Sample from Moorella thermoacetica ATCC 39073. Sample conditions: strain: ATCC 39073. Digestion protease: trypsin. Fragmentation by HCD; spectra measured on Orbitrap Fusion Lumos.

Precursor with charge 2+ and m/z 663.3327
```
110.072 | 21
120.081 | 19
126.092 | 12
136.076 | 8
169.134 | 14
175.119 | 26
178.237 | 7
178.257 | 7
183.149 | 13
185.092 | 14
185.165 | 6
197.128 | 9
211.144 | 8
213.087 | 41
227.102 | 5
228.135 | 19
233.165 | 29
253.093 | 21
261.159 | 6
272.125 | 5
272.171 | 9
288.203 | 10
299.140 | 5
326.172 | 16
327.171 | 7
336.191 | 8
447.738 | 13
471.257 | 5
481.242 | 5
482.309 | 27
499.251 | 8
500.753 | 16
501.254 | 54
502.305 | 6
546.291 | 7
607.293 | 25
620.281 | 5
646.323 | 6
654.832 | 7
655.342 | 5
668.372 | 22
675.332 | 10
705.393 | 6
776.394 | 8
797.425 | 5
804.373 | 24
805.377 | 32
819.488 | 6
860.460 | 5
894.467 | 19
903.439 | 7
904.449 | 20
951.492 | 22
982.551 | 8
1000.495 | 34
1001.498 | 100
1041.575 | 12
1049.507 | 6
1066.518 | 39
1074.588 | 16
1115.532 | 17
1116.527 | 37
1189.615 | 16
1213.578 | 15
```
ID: LPDPVEEEIER
Confidence: secure
Calculated mass: 1324.6511 Da
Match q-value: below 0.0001
Neutral mass: 1324.651 Da
Order not fixed by the main ion series: L1-P2, E8-E10
Annotation:
```
110.072 | 21 unknown
120.081 | 19 unknown
126.092 | 12 unknown
136.076 | 8 unknown
169.134 | 14 unknown
175.119 | 26 y1
178.237 | 7 unknown
178.257 | 7 unknown
183.149 | 13 a2
185.092 | 14 unknown
185.165 | 6 unknown
197.128 | 9 unknown
211.144 | 8 b2
213.087 | 41 unknown
227.102 | 5 unknown
228.135 | 19 unknown
233.165 | 29 unknown
253.093 | 21 unknown
261.159 | 6 unknown
272.125 | 5 unknown
272.171 | 9 unknown
288.203 | 10 unknown
299.140 | 5 unknown
326.172 | 16 b3
327.171 | 7 unknown
336.191 | 8 unknown
447.738 | 13 unknown
471.257 | 5 unknown
481.242 | 5 unknown
482.309 | 27 unknown
499.251 | 8 unknown
500.753 | 16 y8++
501.254 | 54 unknown
502.305 | 6 unknown
546.291 | 7 y4
607.293 | 25 unknown
620.281 | 5 unknown
646.323 | 6 unknown
654.832 | 7 unknown
655.342 | 5 unknown
668.372 | 22 unknown
675.332 | 10 y5
705.393 | 6 unknown
776.394 | 8 unknown
797.425 | 5 unknown
804.373 | 24 y6
805.377 | 32 unknown
819.488 | 6 unknown
860.460 | 5 unknown
894.467 | 19 unknown
903.439 | 7 y7
904.449 | 20 unknown
951.492 | 22 unknown
982.551 | 8 unknown
1000.495 | 34 y8
1001.498 | 100 unknown
1041.575 | 12 unknown
1049.507 | 6 unknown
1066.518 | 39 unknown
1074.588 | 16 unknown
1115.532 | 17 y9
1116.527 | 37 unknown
1189.615 | 16 unknown
1213.578 | 15 unknown
```